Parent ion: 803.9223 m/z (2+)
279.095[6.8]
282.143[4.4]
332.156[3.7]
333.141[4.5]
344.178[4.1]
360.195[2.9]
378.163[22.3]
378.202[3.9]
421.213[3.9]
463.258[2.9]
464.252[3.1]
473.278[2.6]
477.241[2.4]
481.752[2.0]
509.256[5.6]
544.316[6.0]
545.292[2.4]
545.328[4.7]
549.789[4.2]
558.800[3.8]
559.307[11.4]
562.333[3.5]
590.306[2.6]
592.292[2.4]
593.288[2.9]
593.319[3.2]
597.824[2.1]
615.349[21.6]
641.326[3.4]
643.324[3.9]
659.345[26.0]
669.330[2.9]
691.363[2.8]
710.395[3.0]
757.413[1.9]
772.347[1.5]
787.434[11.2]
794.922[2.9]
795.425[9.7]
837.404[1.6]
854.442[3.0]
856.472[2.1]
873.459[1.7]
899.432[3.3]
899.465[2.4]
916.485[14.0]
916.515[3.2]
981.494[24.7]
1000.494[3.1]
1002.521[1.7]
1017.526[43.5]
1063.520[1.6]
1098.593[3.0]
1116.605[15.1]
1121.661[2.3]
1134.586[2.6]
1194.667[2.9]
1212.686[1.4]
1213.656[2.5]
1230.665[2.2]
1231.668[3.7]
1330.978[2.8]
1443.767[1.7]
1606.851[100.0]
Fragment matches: y9+ = 1017.53 | y6+ = 659.35 | b3+ = 378.16 | y11++ = 615.35 | y10+ = 1116.61 | y8+ = 916.49 | y7+ = 787.43 | b2+ = 279.10 | y5+ = 544.32 | y9++ = 509.26 | y10-H2O++ = 549.79 | y10++ = 558.80 | y6-H2O+ = 641.33 | y9-NH3+ = 1000.49 | y10-H2O+ = 1098.59 | y3+ = 360.20 | precursor-H2O++ = 794.92 | b6+ = 691.36 | y4+ = 473.28 | b5+ = 590.31 | y8-NH3+ = 899.47 | y13+ = 1443.77 | b9+ = 1063.52
Peptide matches:
1. YDVLVTEKDALNAR	99%
PTMs: none; Formula: C70H115N19O24; Theoretical neutral mass: 1605.8362 Da; Explained intensity: 45%; Cleavages seen: 11 of 13; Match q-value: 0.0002; Neutral mass: 1605.830 Da; Order taken from the database: N12-R14

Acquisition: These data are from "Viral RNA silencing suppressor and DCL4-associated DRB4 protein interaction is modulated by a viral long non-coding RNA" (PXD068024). The sample is from Nicotiana benthamiana. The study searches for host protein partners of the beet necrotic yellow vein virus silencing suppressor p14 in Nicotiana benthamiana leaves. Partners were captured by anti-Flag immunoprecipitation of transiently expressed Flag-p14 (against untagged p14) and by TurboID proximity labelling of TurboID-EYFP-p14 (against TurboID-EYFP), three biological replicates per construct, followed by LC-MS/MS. Recorded for this sample: material: leaf; treatment: TurboID-EYFP-p14 (bait); extract: streptavidin enrichment of biotinylated proteins; dose: 200 µM biotin; time: 40 h post-infiltration plus 6 h biotin; method: timsTOF Pro 2, DDA. Enzymatic digestion was performed using trypsin.